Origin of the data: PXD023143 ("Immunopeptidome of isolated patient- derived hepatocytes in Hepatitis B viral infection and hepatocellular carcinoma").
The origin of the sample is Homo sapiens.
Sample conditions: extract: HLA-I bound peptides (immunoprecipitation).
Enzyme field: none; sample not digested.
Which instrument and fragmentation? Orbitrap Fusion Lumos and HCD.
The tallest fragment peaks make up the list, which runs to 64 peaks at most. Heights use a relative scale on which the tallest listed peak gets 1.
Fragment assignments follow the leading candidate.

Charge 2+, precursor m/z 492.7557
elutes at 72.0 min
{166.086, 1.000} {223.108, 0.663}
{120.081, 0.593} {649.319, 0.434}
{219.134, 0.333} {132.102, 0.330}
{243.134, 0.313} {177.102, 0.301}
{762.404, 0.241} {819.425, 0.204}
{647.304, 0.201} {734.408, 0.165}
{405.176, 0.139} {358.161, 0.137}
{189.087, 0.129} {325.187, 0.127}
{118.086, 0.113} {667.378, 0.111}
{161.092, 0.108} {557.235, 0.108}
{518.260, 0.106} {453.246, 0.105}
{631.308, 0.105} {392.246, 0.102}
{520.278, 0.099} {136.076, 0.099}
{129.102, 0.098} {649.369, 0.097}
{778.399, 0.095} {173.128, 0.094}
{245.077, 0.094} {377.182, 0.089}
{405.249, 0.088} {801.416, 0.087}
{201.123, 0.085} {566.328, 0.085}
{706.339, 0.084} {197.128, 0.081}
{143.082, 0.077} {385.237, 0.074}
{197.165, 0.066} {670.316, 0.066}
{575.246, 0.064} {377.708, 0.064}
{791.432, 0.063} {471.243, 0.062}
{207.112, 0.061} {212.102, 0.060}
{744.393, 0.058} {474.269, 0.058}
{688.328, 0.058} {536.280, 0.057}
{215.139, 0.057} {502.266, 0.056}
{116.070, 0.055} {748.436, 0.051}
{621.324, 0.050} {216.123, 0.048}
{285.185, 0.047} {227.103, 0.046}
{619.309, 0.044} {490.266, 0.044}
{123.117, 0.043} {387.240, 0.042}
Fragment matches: y1 +F = 166.086; y2 +G = 223.108; b3 +KYL = 405.249; b4 +D = 520.278; b5 +E = 649.319; b6 +L = 762.404; b7 +G = 819.425; b3-H2O = 387.240; b4-H2O = 502.266; b5-H2O = 631.308; b6-H2O = 744.393; b7-H2O = 801.416; a5 = 621.324; a6 = 734.408; a7 = 791.432; int. EL-CO = 215.139; int. EL = 243.134; int. DE = 245.077; int. LDE = 358.161; int. LDEL = 471.243; imm F = 120.081; imm Y = 136.076
First choice: KYLDELGF 99%
Chemical formula: C47H69N9O14
Calculated monoisotopic mass: 983.4964 Da
Bonds covered: 5 of 7
From protein: 17-beta-hydroxysteroid dehydrogenase type 2 (HSD17B2, P37059)
Species: Homo sapiens
Measured neutral mass: 983.497 Da